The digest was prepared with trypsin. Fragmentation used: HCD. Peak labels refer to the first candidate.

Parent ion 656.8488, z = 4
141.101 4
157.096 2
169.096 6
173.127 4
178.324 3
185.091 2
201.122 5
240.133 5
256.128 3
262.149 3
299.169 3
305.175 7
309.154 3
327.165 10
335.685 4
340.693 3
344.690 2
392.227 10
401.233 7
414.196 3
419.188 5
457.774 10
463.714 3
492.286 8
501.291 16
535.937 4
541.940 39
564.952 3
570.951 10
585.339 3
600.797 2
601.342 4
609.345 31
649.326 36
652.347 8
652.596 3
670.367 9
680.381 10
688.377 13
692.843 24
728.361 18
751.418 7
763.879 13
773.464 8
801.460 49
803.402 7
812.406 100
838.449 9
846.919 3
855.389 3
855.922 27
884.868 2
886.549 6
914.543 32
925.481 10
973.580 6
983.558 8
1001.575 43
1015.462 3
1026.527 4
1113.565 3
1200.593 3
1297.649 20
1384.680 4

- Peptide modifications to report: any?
  None to report.

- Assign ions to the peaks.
  262.149 y2, 609.345 y5, 305.175 y5 2+, 680.381 y6, 340.693 y6 2+, 751.418 y7, 838.449 y8, 925.481 y9, 1026.527 y10, 1113.565 y11, 1200.593 y12, 600.797 y12 2+, 1297.649 y13, 649.326 y13 2+, 1384.680 y14, 692.843 y14 2+, 728.361 y15 2+, 763.879 y16 2+, 812.406 y17 2+, 541.940 y17 3+, 855.922 y18 2+, 570.951 y18 3+, 401.233 b3, 601.342 b5, 688.377 b6, 344.690 b6 2+, 801.460 b7, 914.543 b8, 457.774 b8 2+, 1001.575 b9, 501.291 b9 2+, 585.339 b11 2+, 803.402 y17-H2O 2+, 846.919 y18-H2O 2+, 670.367 b6-H2O, 335.685 b6-H2O 2+, 392.227 b7-H2O 2+, 983.558 b9-H2O, 492.286 b9-H2O 2+, 773.464 a7, 886.549 a8, 973.580 a9, 652.347 precursor-H2O 4+, 652.596 precursor-NH3 4+, 141.101 int. PA-CO, 157.096 int. SP-CO, 169.096 int. PA, 173.127 int. TV-CO, 185.091 int. SP, 201.122 int. TV, 240.133 int. PAA, 256.128 int. SPA, 327.165 int. SPAA

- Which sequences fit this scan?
  RPFTVSLLSPAASPSSTSSAAPLHSR [99%]

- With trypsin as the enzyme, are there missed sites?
  No missed cleavages.